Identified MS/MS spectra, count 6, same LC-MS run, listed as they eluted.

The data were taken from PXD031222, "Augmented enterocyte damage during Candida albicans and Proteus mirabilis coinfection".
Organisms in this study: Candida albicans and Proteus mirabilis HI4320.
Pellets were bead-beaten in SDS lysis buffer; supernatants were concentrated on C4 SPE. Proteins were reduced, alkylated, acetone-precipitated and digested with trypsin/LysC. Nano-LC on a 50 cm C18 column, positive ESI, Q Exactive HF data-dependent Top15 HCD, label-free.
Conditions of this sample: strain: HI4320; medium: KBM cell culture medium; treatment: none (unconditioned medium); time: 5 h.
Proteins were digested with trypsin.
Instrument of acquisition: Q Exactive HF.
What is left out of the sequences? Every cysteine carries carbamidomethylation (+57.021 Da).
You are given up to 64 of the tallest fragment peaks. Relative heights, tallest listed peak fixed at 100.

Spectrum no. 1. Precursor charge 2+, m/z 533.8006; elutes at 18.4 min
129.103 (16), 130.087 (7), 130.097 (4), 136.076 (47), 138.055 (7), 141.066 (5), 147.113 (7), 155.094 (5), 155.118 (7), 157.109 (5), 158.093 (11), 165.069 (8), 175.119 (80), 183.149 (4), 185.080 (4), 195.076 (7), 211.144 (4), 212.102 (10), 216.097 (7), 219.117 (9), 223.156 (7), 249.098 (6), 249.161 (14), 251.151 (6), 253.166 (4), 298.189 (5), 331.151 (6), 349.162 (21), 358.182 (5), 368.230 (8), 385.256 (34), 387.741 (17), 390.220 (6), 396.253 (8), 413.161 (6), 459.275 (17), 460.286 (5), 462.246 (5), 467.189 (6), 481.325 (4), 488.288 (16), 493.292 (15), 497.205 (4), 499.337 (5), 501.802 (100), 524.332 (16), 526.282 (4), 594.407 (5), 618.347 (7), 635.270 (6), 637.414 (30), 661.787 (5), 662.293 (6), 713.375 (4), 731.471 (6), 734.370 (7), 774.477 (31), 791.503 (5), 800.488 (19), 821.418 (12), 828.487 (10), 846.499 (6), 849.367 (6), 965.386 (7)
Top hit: M(+15.99)QHLRPIR
Probability correct: 0.99
Could also be: none
Modified residues: oxidation on M1
Labelled peaks: [(157.109, "y1-H2O"), (158.093, "y1-NH3"), (175.119, "y1"), (212.102, "b2-CH4SO"), (349.162, "b3-CH4SO"), (368.230, "y3-NH3"), (385.256, "y3"), (387.741, "y6-NH3++"), (396.253, "y6++"), (413.161, "b3"), (460.286, "y7++"), (462.246, "b4-CH4SO"), (501.802, "prec-CH4SO++"), (524.332, "y4-NH3"), (618.347, "b5-CH4SO"), (637.414, "y5-NH3"), (774.477, "y6-NH3"), (791.503, "y6"), (828.487, "b7-CH4SO")]

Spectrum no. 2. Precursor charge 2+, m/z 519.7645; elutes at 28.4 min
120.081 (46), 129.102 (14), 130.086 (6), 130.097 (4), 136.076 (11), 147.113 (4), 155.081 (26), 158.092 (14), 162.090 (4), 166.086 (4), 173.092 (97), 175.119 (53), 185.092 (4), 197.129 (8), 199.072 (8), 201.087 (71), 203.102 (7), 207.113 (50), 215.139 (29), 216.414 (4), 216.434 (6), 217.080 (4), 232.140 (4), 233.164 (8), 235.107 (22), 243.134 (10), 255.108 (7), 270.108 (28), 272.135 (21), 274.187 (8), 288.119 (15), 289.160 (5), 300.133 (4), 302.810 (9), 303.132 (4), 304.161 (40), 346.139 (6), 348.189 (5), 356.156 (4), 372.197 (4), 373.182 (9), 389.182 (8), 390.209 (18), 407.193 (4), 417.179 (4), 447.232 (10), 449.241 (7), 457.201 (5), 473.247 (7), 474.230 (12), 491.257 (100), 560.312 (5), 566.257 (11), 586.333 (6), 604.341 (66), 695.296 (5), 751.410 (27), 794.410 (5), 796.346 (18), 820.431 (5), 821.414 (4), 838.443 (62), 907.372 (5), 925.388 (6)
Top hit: AESFITTNR
Probability correct: 0.99
Could also be: none
Modified residues: none
Labelled peaks: [(120.081, "imm(F)"), (158.092, "y1-NH3"), (173.092, "a2"), (175.119, "y1"), (185.092, "int. TT-H2O"), (197.129, "int. IT-H2O"), (199.072, "int. ES-H2O"), (201.087, "b2"), (203.102, "int. TT"), (207.113, "int. SF-CO"), (215.139, "int. IT"), (217.080, "int. ES"), (235.107, "int. SF"), (270.108, "b3-H2O"), (272.135, "y2-NH3"), (288.119, "b3"), (289.160, "y2"), (348.189, "int. SFI"), (372.197, "y3-H2O"), (373.182, "y3-NH3"), (390.209, "y3"), (417.179, "b4-H2O"), (449.241, "int. SFIT"), (473.247, "y4-H2O"), (474.230, "y4-NH3"), (491.257, "y4"), (586.333, "y5-H2O"), (604.341, "y5"), (751.410, "y6"), (820.431, "y7-H2O"), (821.414, "y7-NH3"), (838.443, "y7")]

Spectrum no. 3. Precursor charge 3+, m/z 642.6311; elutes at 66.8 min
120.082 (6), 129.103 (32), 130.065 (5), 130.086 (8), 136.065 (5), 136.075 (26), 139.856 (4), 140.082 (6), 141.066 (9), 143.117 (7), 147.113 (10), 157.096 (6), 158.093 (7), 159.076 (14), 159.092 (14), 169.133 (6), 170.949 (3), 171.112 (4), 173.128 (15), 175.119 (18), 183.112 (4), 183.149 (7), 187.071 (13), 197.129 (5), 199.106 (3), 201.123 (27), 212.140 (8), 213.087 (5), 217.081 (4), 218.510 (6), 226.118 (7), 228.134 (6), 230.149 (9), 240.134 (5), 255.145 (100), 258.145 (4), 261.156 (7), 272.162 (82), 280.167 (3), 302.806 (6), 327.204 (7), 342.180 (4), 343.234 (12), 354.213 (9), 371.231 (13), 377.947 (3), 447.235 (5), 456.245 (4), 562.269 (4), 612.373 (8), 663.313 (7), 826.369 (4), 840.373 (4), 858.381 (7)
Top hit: GETDPTKEIEYTDWNK
Probability correct: 0.99
Could also be: none
Modified residues: none
Labelled peaks: [(129.103, "y1-H2O"), (130.086, "y1-NH3"), (136.075, "imm(Y)"), (147.113, "y1"), (159.076, "a2"), (159.092, "imm(W)"), (187.071, "b2"), (261.156, "y2"), (327.204, "int. PTK"), (371.231, "int. KEI"), (447.235, "y3"), (456.245, "int. PTKE"), (562.269, "y4"), (663.313, "y5"), (826.369, "y6"), (840.373, "b8-H2O"), (858.381, "b8")]

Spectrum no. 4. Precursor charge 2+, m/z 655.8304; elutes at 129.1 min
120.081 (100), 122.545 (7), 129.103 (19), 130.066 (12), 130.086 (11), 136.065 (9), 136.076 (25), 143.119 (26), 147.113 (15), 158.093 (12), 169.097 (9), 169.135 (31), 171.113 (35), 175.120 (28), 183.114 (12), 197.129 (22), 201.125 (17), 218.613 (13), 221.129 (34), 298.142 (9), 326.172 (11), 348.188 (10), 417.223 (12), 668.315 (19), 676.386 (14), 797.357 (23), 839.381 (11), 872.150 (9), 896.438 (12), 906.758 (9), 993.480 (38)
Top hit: VAFPVEWGSYR
Probability correct: 0.99
Could also be: none
Modified residues: none
Labelled peaks: [(120.081, "imm(F)"), (136.076, "imm(Y)"), (143.119, "a2"), (158.093, "y1-NH3"), (169.135, "int. PV-CO"), (171.113, "b2"), (175.120, "y1"), (197.129, "int. PV"), (326.172, "int. PVE"), (668.315, "y5"), (797.357, "y6"), (896.438, "y7"), (993.480, "y8")]

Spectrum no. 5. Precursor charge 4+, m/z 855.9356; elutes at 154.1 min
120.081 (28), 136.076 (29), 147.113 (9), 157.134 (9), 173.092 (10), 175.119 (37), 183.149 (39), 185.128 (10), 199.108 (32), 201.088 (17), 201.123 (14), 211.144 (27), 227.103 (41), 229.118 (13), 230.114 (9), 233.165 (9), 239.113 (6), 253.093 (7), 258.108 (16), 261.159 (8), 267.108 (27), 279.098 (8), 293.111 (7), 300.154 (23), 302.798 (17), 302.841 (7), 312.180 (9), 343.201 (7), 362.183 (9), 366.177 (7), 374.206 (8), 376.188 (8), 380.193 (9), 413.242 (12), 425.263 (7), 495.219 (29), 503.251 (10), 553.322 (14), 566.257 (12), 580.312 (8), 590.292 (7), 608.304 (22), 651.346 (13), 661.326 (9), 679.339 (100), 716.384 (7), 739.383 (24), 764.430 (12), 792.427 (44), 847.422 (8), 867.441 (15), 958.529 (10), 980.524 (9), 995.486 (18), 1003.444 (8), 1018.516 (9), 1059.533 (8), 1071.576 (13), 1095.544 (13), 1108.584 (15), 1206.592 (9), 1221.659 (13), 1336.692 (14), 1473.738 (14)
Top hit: HELDLAIPEPLYENAEIHDLLQQGEQLHR
Probability correct: 0.99
Could also be: none
Modified residues: none
Labelled peaks: [(136.076, "imm(Y)"), (157.134, "int. LA-CO"), (173.092, "int. AE-CO"), (175.119, "y1"), (183.149, "int. IP-CO"), (185.128, "int. LA"), (199.108, "int. PE-CO"), (201.088, "int. AE"), (201.123, "int. LD-CO"), (211.144, "int. IP"), (227.103, "int. PE"), (229.118, "int. LD"), (230.114, "int. EQ-CO"), (239.113, "a2"), (253.093, "int. HD"), (258.108, "int. EQ"), (267.108, "b2"), (293.111, "int. YE"), (300.154, "int. DLA"), (312.180, "y2"), (362.183, "b3-H2O"), (366.177, "int. IHD"), (374.206, "int. PLY"), (380.193, "b3"), (413.242, "int. LDLA"), (425.263, "y3"), (495.219, "b4"), (503.251, "int. EPLY"), (553.322, "y4"), (580.312, "a5"), (590.292, "b5-H2O"), (608.304, "b5"), (651.346, "a6"), (661.326, "b6-H2O"), (679.339, "b6"), (739.383, "y6"), (764.430, "a7"), (792.427, "b7"), (867.441, "y7"), (995.486, "y8"), (1018.516, "b9"), (1108.584, "y9"), (1221.659, "y10"), (1336.692, "y11"), (1473.738, "y12")]

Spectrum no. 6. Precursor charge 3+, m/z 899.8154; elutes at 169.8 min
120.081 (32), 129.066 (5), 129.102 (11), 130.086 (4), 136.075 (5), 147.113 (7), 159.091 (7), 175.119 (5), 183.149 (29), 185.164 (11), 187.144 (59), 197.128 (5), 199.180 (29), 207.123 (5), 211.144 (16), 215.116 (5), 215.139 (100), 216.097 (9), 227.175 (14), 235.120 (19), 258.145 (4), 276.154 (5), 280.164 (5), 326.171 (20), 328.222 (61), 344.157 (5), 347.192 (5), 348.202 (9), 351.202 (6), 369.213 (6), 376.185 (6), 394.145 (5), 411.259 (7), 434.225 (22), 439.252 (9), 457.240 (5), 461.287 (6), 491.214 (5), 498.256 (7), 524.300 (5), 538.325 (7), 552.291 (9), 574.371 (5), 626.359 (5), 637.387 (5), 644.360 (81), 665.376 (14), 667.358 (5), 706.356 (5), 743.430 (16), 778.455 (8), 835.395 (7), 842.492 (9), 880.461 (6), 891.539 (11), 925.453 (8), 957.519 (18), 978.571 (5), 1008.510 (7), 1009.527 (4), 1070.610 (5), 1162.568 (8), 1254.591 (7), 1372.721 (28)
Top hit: LLPHIGFLSQQMDFLDVVPISAEK
Probability correct: 0.99
Could also be: none
Modified residues: none
Labelled peaks: [(120.081, "imm(F)"), (129.102, "y1-H2O"), (130.086, "y1-NH3"), (147.113, "y1"), (199.180, "a2"), (227.175, "b2"), (258.145, "y2-H2O"), (276.154, "y2"), (344.157, "int. SQQ"), (347.192, "y3"), (348.202, "int. LPH"), (369.213, "int. PISA"), (376.185, "int. DFL"), (394.145, "int. MDF"), (434.225, "y4"), (457.240, "int. LSQQ"), (461.287, "b4"), (491.214, "int. DFLD"), (498.256, "int. PISAE"), (552.291, "int. PHIGF"), (574.371, "b5"), (626.359, "y6-H2O"), (644.360, "y6"), (665.376, "int. PHIGFL"), (743.430, "y7"), (778.455, "b7"), (842.492, "y8"), (891.539, "b8"), (957.519, "y9"), (978.571, "b9"), (1070.610, "y10")]